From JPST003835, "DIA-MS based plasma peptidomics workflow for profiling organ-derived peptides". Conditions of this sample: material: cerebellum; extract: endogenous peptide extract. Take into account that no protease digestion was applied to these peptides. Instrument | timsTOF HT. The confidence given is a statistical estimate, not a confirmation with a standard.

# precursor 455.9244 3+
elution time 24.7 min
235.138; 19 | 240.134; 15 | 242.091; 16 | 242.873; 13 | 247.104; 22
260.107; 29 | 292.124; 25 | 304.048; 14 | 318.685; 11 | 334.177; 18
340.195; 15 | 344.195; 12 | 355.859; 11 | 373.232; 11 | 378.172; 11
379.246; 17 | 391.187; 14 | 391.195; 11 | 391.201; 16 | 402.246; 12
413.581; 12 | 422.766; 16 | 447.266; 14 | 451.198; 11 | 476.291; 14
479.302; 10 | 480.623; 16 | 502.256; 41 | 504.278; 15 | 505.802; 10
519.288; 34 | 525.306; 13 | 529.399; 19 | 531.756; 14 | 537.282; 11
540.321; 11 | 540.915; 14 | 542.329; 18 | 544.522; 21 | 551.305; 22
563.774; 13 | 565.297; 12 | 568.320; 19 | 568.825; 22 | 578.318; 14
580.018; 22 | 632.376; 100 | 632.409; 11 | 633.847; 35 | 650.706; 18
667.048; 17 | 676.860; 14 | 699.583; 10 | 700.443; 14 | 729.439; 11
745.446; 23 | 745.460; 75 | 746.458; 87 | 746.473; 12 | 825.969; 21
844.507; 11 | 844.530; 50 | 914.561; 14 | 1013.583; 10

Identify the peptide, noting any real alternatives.
VMGAYVLLKRES
Assignment confidence: 99%

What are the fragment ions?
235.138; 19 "?" | 240.134; 15 "?" | 242.091; 16 "?" | 242.873; 13 "?" | 247.104; 22 "?"
260.107; 29 "int. MGA" | 292.124; 25 "?" | 304.048; 14 "?" | 318.685; 11 "?" | 334.177; 18 "int. AYV"
340.195; 15 "?" | 344.195; 12 "?" | 355.859; 11 "?" | 373.232; 11 "y6++" | 378.172; 11 "?"
379.246; 17 "?" | 391.187; 14 "?" | 391.195; 11 "y3" | 391.201; 16 "?" | 402.246; 12 "?"
413.581; 12 "?" | 422.766; 16 "y7++" | 447.266; 14 "?" | 451.198; 11 "?" | 476.291; 14 "?"
479.302; 10 "?" | 480.623; 16 "?" | 502.256; 41 "y4-NH3" | 504.278; 15 "?" | 505.802; 10 "?"
519.288; 34 "y4" | 525.306; 13 "?" | 529.399; 19 "?" | 531.756; 14 "?" | 537.282; 11 "?"
540.321; 11 "?" | 540.915; 14 "?" | 542.329; 18 "?" | 544.522; 21 "?" | 551.305; 22 "?"
563.774; 13 "?" | 565.297; 12 "?" | 568.320; 19 "y10++" | 568.825; 22 "y10++ 13C" | 578.318; 14 "?"
580.018; 22 "?" | 632.376; 100 "y5" | 632.409; 11 "?" | 633.847; 35 "y11++" | 650.706; 18 "?"
667.048; 17 "?" | 676.860; 14 "?" | 699.583; 10 "?" | 700.443; 14 "?" | 729.439; 11 "?"
745.446; 23 "?" | 745.460; 75 "y6" | 746.458; 87 "?" | 746.473; 12 "?" | 825.969; 21 "?"
844.507; 11 "?" | 844.530; 50 "y7" | 914.561; 14 "?" | 1013.583; 10 "?"

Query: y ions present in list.
y3, y4, y5, y6, y7, y10 and y11.

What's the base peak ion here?
m/z 632.376 = y5; the last 5 residues (LKRES), charge 1+.